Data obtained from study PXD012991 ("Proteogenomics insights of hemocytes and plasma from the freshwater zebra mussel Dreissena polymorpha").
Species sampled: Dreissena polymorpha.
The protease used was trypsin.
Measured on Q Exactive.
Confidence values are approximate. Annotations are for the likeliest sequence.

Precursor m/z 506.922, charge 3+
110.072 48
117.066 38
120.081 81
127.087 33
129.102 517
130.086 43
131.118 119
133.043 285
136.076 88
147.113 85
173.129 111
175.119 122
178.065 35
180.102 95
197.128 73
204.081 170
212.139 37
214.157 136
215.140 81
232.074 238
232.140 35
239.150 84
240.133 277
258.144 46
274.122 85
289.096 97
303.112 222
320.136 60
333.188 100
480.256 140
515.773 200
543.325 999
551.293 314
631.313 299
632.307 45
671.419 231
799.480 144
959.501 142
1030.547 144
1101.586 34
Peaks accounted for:
* 175.12 = y1
* 232.14 = y2
* 333.19 = y3
* 543.33 = y5
* 671.42 = y6
* 799.48 = y7
* 959.50 = y8
* 480.26 = y8++
* 1030.55 = y9
* 515.77 = y9++
* 1101.59 = y10
* 551.29 = y10++
* 631.31 = y11++
* 258.14 = b3
* 240.13 = b3-H2O
* 117.07 = a2
* 197.13 = int IT-H2O
* 204.08 = int C[+57.0215]A-CO
* 215.14 = int IT
* 232.07 = int C[+57.0215]A
* 274.12 = int LC[+57.0215]
* 289.10 = int C[+57.0215]Q
* 303.11 = int C[+57.0215]AA
* 133.04 = Imm-C(cam)
Shortlist:
1. GSLC[+57.0215]AAC[+57.0215]QKPITGR - confident, 99%
PTMs: carbamidomethylation on C4 and carbamidomethylation on C7
Formula: C61H107N21O20S2
Theoretical neutral mass: 1517.7443 Da
Matched intensity: 74%
Cleavages seen: 10 of 13
Protein match: LIM zinc-binding domain-containing protein (DPMN_008445, A0A9D4MW54)
Protein positions: 584-597
Neutral mass: 1517.744 Da
Order taken from the database: G1-L3, P10-I11